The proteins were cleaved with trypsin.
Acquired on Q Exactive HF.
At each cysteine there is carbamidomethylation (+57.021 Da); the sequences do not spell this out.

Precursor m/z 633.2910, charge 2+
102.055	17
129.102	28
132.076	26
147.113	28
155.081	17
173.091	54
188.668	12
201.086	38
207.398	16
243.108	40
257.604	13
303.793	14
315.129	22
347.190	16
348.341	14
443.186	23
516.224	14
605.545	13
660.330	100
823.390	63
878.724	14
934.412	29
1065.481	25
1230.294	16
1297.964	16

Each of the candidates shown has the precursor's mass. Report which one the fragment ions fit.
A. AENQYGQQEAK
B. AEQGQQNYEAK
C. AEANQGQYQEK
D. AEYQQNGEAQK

A
b and y ions that find a matching peak: 8 for A, 4 for B, 3 for C and 3 for D.

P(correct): 0.99
Interpreted peaks:
147.113: y1
347.190: y3
660.330: y6
823.390: y7
1065.481: y9
201.086: b2
315.129: b3
443.186: b4
129.102: y1-H2O
934.412: y8-NH3
173.091: a2
243.108: int. NQ
102.055: imm. E